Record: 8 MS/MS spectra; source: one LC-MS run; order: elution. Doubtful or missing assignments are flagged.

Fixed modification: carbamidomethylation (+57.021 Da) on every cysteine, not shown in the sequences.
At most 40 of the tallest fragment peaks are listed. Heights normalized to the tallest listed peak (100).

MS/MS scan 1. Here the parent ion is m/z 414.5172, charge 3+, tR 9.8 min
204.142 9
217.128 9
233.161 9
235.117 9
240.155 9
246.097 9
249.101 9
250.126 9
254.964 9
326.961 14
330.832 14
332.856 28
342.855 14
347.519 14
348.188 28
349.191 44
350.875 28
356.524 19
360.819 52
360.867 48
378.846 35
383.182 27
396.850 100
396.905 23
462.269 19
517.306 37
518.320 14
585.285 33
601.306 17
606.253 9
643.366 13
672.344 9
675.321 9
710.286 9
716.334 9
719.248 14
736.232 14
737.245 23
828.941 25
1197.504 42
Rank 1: unidentified

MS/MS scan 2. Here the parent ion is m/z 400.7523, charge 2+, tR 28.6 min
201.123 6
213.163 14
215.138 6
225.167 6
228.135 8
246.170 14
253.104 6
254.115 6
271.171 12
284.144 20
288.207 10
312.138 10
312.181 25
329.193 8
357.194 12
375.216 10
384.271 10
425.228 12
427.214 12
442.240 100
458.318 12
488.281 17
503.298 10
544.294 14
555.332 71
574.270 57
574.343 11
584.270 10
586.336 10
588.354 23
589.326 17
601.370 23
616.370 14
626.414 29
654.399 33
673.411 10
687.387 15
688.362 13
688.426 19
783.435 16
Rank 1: unknown

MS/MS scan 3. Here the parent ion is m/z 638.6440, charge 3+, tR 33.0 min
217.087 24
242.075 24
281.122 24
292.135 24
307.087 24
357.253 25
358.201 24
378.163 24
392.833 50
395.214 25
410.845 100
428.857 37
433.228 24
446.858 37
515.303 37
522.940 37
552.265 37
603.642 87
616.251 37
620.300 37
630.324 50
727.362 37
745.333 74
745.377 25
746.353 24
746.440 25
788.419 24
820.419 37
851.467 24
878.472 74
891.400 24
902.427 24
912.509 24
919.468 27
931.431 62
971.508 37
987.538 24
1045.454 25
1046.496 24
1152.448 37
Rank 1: no reliable match

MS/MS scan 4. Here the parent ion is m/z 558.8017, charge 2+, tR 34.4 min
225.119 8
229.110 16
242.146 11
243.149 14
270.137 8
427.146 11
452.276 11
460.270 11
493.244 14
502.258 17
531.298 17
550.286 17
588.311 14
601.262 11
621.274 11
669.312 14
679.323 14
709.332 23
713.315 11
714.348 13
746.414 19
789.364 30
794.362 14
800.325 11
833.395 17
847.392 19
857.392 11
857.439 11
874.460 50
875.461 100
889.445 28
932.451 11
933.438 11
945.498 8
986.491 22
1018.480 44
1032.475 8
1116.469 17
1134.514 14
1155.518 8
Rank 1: unidentified

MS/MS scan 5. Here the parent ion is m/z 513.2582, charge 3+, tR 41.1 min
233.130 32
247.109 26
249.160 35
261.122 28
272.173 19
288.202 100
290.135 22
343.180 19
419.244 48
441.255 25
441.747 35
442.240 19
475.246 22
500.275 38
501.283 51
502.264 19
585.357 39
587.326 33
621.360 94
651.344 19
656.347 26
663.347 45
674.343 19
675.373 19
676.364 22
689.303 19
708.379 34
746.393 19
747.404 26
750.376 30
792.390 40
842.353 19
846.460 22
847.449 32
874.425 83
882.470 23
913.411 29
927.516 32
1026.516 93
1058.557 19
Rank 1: not identified

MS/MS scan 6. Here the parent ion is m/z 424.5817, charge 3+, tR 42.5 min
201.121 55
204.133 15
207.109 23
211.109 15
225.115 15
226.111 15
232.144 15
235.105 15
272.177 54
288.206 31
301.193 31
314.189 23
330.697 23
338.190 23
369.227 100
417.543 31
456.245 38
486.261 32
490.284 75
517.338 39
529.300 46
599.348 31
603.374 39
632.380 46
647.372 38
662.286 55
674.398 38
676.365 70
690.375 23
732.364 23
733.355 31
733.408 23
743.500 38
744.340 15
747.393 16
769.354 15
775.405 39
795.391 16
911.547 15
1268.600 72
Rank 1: no confident match

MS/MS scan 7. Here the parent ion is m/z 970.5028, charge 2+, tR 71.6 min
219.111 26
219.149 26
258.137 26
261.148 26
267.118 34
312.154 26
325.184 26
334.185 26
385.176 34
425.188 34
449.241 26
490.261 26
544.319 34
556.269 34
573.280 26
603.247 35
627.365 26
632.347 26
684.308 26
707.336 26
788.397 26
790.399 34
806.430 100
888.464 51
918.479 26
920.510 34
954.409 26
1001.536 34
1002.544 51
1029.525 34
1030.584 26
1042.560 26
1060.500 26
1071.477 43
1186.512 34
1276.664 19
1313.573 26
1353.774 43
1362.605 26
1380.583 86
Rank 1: unknown

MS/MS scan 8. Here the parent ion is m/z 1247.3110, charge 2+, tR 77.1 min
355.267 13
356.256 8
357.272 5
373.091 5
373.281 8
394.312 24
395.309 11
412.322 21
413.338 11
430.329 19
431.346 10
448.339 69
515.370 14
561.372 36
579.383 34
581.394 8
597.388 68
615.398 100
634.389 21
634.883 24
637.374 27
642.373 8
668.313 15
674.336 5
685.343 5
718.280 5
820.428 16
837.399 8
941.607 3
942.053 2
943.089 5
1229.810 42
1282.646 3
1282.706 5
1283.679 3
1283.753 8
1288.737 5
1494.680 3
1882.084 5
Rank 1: no peptide assigned

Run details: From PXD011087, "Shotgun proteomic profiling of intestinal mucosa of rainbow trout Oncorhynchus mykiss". This one is from Oncorhynchus mykiss. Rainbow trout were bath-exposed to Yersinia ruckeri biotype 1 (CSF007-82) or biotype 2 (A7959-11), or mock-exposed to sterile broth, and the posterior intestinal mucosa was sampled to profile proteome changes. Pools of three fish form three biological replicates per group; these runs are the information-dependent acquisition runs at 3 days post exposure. Recorded for this sample: material: posterior intestinal mucosa; treatment: Yersinia ruckeri biotype 2 (A7959-11) bath exposure; time: 3 days post exposure; extract: FASP tryptic digest. Cleaved with trypsin. Note that the instrument was TripleTOF 5600.